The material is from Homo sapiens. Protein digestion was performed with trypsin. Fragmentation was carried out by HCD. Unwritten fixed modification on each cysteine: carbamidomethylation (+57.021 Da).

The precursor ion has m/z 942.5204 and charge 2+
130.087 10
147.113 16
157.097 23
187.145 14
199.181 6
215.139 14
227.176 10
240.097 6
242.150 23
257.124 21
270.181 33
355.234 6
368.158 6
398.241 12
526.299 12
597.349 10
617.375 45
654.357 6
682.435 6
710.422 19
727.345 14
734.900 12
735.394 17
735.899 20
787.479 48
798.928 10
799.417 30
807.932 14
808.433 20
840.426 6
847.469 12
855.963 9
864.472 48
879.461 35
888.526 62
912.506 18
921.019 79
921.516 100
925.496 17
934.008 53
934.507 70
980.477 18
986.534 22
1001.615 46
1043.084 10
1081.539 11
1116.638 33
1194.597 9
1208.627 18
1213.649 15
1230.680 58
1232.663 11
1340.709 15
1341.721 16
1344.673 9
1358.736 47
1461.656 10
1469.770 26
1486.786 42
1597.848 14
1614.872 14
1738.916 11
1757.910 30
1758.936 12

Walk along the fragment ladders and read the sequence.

The precursor sits at m/z 942.5204 with charge 2+, so the neutral mass is 1883.026 Da.

y series, C-terminal residue first, counted from water plus a proton (19.018):
y1 147.113: +128.095 = K
y 617.375: +470.262 = a gap, left open
y 787.479: +170.104 = tentatively A + V, or G + L/I, order unknown
y 888.526: +101.047 = T
y 1001.615: +113.089 = L/I
y 1116.638: +115.023 = D
y 1230.680: +114.042 = N
y 1358.736: +128.056 = Q
y 1486.786: +128.050 = Q
Delta (MH+ - last y): 397.25 = a gap, left open

b series (read from the N-terminus; start 1.007, a proton):
b 157.097: +156.090 = tentatively R, or G + V, order unknown
b 270.181: +113.084 = L/I
b 398.241: +128.060 = Q
b 526.299: +128.058 = Q
b 654.357: +128.058 = Q

What the steps support is {156.090}LQQQNDLT{170.104}{470.262}K; they leave the rest open. Any L could be I.

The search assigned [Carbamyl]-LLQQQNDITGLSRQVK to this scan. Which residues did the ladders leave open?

156.090 Da is [Carbamyl]-L, whose residues add up to 156.090.
170.104 Da is GL, whose residues add up to 170.106.
470.262 Da is SRQV, whose residues add up to 470.260.
Peptide mass: 1883.022 Da (calculated).

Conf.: high, 99%
Peak annotations: 130.087 is y1-17; 147.113 is y1; 157.097 is b1; 187.145 is internal IT-28; 215.139 is internal IT; 242.150 is internal LQ; 257.124 is internal QQ; 270.181 is b2; 398.241 is b3; 526.299 is b4; 617.375 is y5; 654.357 is b5; 734.900 is y13-18^2; 735.394 is y13-17^2; 735.899 is y13-17^2 isotope; 787.479 is y7; 798.928 is y14-18^2; 799.417 is y14-17^2; 807.932 is y14^2; 808.433 is y14^2 isotope; 855.963 is y15-17^2; 864.472 is y15^2; 888.526 is y8; 934.008 is precursor-17^2; 934.507 is precursor-17^2 isotope; 1001.615 is y9; 1116.638 is y10; 1213.649 is y11-17; 1230.680 is y11; 1341.721 is y12-17; 1358.736 is y12; 1469.770 is y13-17; 1486.786 is y13